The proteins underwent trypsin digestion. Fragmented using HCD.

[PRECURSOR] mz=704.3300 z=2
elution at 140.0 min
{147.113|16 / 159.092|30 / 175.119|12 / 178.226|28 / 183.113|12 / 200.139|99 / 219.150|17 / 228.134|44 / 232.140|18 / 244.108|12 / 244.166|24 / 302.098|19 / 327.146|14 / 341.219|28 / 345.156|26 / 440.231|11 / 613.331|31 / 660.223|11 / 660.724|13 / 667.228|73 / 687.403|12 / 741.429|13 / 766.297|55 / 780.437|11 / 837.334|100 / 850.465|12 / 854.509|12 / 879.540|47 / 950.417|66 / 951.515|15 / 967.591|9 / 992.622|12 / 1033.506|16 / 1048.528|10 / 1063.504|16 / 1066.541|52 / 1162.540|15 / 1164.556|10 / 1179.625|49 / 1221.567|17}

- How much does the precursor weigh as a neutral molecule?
  Evaluating 2 × (m/z − 1.00728) gives 1406.645 Da.

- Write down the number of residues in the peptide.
  Its length is 13 residues.

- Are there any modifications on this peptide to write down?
  Yes, the peptide bears methylthio (MMTS) blocking on C9.

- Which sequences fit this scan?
  - WGTLLAVGC(+45.99)NDGR (0.99)

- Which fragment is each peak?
  y1	175.119
y2	232.140
y6	667.228
y7	766.297
y8	837.334
y9	950.417
y10	1063.504
y11	1164.556
y12	1221.567
b2	244.108
b3	345.156
b7	741.429
b3-H2O	327.146
b4-H2O	440.231
b8-H2O	780.437
int. AVG	228.134
int. LAVG	341.219
immonium W	159.092